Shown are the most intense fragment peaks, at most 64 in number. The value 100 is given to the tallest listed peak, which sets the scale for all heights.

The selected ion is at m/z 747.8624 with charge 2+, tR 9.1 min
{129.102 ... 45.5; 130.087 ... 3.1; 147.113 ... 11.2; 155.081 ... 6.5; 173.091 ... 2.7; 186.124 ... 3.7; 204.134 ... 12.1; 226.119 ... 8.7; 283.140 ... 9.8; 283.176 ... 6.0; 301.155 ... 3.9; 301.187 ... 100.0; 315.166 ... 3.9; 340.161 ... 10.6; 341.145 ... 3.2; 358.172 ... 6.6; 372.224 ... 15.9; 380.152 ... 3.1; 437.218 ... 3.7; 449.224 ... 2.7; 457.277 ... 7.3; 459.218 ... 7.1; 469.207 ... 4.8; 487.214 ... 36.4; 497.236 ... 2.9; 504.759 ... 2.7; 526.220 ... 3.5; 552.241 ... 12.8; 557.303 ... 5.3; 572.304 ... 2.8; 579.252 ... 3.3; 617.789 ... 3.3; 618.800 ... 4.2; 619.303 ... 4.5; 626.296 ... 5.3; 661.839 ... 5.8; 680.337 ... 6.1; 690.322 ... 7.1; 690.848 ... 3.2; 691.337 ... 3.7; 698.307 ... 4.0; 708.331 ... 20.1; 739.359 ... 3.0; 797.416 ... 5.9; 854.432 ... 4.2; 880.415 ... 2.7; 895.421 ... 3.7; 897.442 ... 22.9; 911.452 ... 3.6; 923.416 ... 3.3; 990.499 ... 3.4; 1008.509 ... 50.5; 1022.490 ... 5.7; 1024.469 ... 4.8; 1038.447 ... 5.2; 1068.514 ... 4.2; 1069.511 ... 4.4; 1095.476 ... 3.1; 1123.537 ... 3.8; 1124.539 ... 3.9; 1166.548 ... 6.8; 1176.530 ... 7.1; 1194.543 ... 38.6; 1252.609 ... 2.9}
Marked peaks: 129.102 y1-H2O; 130.087 y1-NH3; 147.113 y1; 155.081 int. PG; 186.124 y2-H2O; 204.134 y2; 226.119 int. PGA; 283.140 b3-H2O; 283.176 y3-H2O; 301.187 y3; 315.166 int. KGE; 340.161 b4-H2O; 341.145 b4-NH3; 358.172 b4; 457.277 y5; 459.218 a5; 469.207 b5-H2O; 487.214 b5; 497.236 int. PGADGV; 504.759 y12 2+; 572.304 y6; 661.839 y15 2+; 698.307 b8; 797.416 y9; 854.432 y10; 895.421 a11; 911.452 y11; 923.416 b11; 990.499 y12-H2O; 1008.509 y12; 1038.447 b12; 1095.476 b13; 1166.548 a14; 1176.530 b14-H2O; 1194.543 b14
Peptide call: GDKGEPGGPGADGVPGK
Confidence: 99%
Formula: C62H99N19O24 | Precursor mass error: -0.5 ppm | Backbone bonds with an ion: 12 of 16 | Taxon: Homo sapiens | Observed mass: 1493.710 Da | Order taken from the database: G1-D2, K3-G4, P9-A11

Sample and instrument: Biological source: Homo sapiens. Protease: trypsin. Mass spectrometer: Q Exactive.